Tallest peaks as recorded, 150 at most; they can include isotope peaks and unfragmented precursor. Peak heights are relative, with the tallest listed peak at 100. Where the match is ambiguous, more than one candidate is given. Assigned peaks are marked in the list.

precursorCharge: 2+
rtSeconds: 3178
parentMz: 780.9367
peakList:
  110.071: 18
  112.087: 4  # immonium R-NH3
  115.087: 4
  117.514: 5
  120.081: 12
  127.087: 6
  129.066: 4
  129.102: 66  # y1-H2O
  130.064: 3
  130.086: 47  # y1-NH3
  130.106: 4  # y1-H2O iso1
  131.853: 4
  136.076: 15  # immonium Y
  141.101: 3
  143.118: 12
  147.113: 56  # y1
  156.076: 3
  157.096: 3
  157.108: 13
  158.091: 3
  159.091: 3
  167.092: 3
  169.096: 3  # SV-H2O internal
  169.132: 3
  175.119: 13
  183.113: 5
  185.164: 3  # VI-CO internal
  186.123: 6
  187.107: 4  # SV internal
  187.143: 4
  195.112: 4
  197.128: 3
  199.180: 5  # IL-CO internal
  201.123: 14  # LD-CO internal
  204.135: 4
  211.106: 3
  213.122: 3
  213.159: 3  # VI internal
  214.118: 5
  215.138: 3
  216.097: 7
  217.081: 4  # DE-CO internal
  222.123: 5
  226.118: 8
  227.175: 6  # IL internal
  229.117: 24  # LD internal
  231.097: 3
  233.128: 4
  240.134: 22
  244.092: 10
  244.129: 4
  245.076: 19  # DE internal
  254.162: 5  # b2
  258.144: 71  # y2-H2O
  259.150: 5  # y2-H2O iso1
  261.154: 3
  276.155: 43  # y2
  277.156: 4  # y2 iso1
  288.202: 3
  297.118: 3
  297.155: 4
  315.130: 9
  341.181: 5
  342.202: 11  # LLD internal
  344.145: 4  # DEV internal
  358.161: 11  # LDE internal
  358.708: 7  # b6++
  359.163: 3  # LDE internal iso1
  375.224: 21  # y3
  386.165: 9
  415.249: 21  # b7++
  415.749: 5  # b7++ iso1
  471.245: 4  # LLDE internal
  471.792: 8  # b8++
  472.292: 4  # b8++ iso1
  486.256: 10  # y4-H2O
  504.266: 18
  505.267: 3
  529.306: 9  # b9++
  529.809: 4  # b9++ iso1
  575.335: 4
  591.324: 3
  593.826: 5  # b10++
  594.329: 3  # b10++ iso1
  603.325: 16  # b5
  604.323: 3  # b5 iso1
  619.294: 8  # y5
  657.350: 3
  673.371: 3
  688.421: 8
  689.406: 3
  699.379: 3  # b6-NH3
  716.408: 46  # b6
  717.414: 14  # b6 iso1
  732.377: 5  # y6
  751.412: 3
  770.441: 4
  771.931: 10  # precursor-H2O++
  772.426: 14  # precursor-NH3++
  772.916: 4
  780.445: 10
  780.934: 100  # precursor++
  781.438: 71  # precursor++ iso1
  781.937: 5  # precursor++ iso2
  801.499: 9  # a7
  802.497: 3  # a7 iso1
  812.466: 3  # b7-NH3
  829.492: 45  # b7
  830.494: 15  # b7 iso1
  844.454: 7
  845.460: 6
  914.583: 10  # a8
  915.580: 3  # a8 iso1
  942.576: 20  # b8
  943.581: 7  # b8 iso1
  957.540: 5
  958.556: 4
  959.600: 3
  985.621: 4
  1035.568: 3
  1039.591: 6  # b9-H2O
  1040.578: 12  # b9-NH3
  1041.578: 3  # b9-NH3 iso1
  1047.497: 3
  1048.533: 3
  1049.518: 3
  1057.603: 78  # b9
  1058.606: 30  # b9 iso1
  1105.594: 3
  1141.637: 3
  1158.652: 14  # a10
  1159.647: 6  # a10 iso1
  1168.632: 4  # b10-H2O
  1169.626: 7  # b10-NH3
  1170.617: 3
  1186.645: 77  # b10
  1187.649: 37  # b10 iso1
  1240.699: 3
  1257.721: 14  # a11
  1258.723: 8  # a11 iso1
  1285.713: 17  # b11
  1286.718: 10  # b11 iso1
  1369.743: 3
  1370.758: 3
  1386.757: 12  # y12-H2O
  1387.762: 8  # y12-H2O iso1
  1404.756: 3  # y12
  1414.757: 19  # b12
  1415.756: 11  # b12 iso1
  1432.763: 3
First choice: RPYSVILLDEVEK
Confidence: 0.60
Also possible: RPYVSILLDEVEK 0.35

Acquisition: Sample source (organism): Escherichia coli. The enzyme used for digestion was trypsin. These are HCD spectra acquired on Q Exactive.